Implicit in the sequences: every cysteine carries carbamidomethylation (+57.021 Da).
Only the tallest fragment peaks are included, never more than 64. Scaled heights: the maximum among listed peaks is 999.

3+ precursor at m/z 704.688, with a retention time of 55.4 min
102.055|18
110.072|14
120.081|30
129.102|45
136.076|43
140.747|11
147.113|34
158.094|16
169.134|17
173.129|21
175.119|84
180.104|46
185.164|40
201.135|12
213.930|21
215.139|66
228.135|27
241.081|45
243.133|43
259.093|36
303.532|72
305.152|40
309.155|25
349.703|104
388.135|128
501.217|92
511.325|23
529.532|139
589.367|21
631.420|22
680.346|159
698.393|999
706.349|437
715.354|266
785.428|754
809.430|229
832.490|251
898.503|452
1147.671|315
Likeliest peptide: ELAEEEGVEEVLSPGQQLR
Probability correct: 0.90
Mods: none
Molecular formula: C89H146N24O35
Bonds covered: 5 of 18
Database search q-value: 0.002
From protein: Thioesterase domain-containing protein (CHLRE_16g677250v5, A0A2K3CVA8)
Position in protein: 100-118
Residues the ladder does not order: E1-L2, A3-V11, P14-L18
Peak annotations:
102.055|18 [a1]
110.072|14 [?]
120.081|30 [?]
129.102|45 [?]
136.076|43 [?]
140.747|11 [?]
147.113|34 [?]
158.094|16 [y1-NH3]
169.134|17 [?]
173.129|21 [?]
175.119|84 [y1]
180.104|46 [?]
185.164|40 [?]
201.135|12 [?]
213.930|21 [?]
215.139|66 [a2]
228.135|27 [?]
241.081|45 [internal EE-H2O]
243.133|43 [b2]
259.093|36 [internal EE]
303.532|72 [?]
305.152|40 [?]
309.155|25 [?]
349.703|104 [y6++]
388.135|128 [internal EEE]
501.217|92 [?]
511.325|23 [?]
529.532|139 [?]
589.367|21 [?]
631.420|22 [?]
680.346|159 [?]
698.393|999 [y6]
706.349|437 [?]
715.354|266 [?]
785.428|754 [y7]
809.430|229 [?]
832.490|251 [?]
898.503|452 [y8]
1147.671|315 [?]

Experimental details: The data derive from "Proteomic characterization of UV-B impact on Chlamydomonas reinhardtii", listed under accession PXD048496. The specimen is from Chlamydomonas reinhardtii. Sample conditions: material: cells, membrane-enriched pellet; treatment: control (UV-B blocked); time: 16 h; medium: High Salt Medium. Proteolysis was carried out with trypsin. Acquired on Q Exactive HF.